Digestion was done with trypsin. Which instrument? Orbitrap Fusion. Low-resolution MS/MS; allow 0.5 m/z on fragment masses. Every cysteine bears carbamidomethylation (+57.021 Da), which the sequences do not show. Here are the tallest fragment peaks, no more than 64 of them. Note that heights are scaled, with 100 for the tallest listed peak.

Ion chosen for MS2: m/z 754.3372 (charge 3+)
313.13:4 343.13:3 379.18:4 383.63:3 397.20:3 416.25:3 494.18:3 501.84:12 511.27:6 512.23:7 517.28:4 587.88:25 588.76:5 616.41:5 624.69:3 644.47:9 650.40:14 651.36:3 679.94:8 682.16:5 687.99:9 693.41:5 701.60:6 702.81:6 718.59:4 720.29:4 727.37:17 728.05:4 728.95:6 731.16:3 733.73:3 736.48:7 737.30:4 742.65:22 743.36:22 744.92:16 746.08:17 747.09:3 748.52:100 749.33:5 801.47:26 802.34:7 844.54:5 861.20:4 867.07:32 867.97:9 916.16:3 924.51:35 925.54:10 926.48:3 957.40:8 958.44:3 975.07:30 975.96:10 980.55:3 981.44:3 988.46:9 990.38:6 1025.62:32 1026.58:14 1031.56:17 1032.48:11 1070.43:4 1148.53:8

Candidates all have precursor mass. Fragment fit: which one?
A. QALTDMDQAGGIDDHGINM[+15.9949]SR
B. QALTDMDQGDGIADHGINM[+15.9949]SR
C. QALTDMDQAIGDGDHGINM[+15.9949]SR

Selected: C, QALTDMDQAIGDGDHGINM[+15.9949]SR. Matching the b and y ions to the spectrum gives 11 for A, 11 for B and 13 for C.

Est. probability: 99%
Fragment annotation: [(693.41, "y(6)"), (501.84, "y(9)^2+"), (587.88, "y(11)^2+"), (644.47, "y(12)^2+"), (679.94, "y(13)^2+"), (801.47, "y(15)^2+"), (867.07, "y(16)^2+"), (924.51, "y(17)^2+"), (975.07, "y(18)^2+"), (1031.56, "y(19)^2+"), (687.99, "y(19)^3+"), (313.13, "b(3)"), (397.20, "b(4)-NH3"), (511.27, "b(5)-H2O"), (512.23, "b(5)-NH3"), (957.40, "b(9)-NH3"), (748.52, "precursor-H2O^3+"), (958.44, "b(9)-NH3 M+1")]